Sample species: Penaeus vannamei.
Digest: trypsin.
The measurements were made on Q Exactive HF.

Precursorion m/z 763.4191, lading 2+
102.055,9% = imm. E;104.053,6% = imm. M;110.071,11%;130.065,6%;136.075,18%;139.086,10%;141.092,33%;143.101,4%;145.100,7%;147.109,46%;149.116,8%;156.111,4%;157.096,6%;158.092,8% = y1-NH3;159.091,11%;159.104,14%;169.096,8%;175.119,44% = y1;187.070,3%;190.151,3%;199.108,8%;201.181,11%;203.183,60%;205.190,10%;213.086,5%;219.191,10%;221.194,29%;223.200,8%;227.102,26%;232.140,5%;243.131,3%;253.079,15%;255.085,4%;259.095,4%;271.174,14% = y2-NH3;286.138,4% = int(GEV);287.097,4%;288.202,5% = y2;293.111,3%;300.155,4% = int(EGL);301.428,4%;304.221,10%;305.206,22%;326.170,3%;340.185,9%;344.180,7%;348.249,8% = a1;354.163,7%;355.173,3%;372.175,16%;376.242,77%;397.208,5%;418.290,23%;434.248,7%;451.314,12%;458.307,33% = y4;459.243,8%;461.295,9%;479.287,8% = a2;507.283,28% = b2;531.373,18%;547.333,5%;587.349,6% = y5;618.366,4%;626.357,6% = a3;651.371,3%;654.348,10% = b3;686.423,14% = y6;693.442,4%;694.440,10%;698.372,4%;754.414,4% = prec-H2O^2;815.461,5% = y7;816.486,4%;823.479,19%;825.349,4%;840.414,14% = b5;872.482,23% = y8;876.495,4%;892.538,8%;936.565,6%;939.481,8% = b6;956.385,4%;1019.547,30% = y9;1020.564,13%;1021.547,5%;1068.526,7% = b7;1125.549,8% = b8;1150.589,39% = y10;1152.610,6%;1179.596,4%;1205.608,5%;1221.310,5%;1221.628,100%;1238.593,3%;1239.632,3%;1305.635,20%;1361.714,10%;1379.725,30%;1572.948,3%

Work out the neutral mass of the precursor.
Subtract 1.00728 from the m/z and multiply the result by 2: 1524.824 Da.

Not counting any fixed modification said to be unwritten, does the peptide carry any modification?
Yes, the peptide bears an iTRAQ 8-plex tag on the N-terminus.

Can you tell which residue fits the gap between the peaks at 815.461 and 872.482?
Here the gap is 57.021, a match for glycine (G) with its residue mass of 57.021.

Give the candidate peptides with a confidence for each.
#1 (itraq8)-AMFGEVEGLLR, very high, 99%

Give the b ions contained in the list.
b2, b3, b5, b6, b7 and b8.